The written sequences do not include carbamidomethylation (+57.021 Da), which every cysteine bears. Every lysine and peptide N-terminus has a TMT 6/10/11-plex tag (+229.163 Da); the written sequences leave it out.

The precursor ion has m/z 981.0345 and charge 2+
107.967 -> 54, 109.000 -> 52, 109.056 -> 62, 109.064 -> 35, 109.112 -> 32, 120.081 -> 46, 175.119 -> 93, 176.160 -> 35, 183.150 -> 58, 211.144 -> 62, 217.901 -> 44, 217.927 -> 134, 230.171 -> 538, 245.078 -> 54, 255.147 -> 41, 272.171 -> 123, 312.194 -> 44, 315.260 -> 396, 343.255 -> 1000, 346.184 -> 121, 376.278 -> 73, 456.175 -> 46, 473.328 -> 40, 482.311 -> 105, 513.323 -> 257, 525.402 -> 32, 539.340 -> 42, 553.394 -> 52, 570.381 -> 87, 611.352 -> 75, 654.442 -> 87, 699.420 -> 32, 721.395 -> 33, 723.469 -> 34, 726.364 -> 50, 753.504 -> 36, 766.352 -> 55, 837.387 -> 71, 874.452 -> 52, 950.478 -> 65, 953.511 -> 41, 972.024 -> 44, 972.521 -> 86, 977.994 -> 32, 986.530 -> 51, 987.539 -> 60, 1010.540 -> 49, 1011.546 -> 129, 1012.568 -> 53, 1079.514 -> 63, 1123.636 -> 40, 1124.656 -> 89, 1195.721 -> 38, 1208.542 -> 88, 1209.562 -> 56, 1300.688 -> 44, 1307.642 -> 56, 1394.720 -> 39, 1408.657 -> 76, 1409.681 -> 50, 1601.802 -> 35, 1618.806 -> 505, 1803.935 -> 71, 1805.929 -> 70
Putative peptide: LPLTVEEIASFGEGNR 0.99
Mods: only the fixed ones | Calculated mass: 1960.0468 Da | Precursor error: +3.9 ppm | Matched intensity: 62% | Bonds covered: 10 of 15 | Protein: FYVE and coiled-coil domain-containing protein 1 (Fyco1, D3Z9D2) | Protein's organism: Rattus norvegicus | Stretches of unproven order: P2-L3, S10-E13, G14-N15
Ion assignments:
m/z 120.08: F immonium
m/z 175.12: y1
m/z 183.15: internal PL-28
m/z 211.14: internal PL
m/z 230.17: tag ion
m/z 312.19: internal PLT
m/z 315.26: a1
m/z 343.26: b1
m/z 346.18: y3
m/z 525.40: a3
m/z 553.39: b3
m/z 654.44: b4
m/z 753.50: b5
m/z 766.35: y7
m/z 837.39: y8
m/z 950.48: y9
m/z 972.02: precursor-18^2+
m/z 972.52: precursor-17^2+
m/z 1079.51: y10
m/z 1124.66: b8
m/z 1195.72: b9
m/z 1208.54: y11
m/z 1307.64: y12
m/z 1408.66: y13
m/z 1601.80: y15-17
m/z 1618.81: y15
Probable co-eluting peptide: SPVPLDDGIDEAEASNLLFDEPIPR (3+), giving y2 272.17, y4 482.31, b3 513.32, y5 611.35, b7 953.51, y8 986.53, b8 1010.54, y11 1300.69

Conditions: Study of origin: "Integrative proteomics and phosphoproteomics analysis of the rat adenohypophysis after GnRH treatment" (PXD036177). The sample was sourced from Rattus norvegicus. Conditions of this sample: material: adenohypophysis; multiplexed conditions: negative control and GnRH (gonadorelin) treated. Proteins were cut into peptides with trypsin. Mass spectrometer Q Exactive HF, fragmentation HCD.